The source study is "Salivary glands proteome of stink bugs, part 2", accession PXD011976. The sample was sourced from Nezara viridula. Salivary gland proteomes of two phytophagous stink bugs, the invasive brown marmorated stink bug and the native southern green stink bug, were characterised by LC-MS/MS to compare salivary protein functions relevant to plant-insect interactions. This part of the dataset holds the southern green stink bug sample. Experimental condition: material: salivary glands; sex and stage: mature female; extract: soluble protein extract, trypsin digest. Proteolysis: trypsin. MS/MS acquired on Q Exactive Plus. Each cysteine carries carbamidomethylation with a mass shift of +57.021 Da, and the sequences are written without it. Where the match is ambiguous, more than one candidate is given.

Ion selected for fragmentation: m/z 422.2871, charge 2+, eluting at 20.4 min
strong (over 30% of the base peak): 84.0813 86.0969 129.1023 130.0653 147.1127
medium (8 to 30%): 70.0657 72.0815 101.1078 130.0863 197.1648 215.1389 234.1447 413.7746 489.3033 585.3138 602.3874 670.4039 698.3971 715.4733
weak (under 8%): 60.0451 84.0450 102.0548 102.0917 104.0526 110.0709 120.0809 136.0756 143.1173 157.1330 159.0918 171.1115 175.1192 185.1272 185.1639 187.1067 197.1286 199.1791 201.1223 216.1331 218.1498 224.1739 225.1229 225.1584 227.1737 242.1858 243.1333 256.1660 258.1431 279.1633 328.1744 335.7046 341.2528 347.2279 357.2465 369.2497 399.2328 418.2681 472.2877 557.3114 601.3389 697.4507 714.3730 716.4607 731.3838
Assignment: KLLAALSK (confidence 0.99)
Error: +0.8 ppm; Share of listed intensity explained: 65%; Bond coverage: 7 of 7; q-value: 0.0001; Observed mass: 842.560 Da
What each peak is:
147.1127 → y1
234.1447 → y2
347.2279 → y3
418.2681 → y4
489.3033 → y5
602.3874 → y6
715.4733 → y7
242.1858 → b2
129.1023 → y1-H2O
130.0863 → y1-NH3
216.1331 → y2-H2O
201.1223 → y4-NH3^2
224.1739 → b2-H2O
225.1584 → b2-NH3
101.1078 → a1
413.7746 → parent-NH3^2
256.1660 → internal-LAA
369.2497 → internal-LLAA
60.0451 → S immonium
84.0813 → K-NH3 immonium
86.0969 → L/I immonium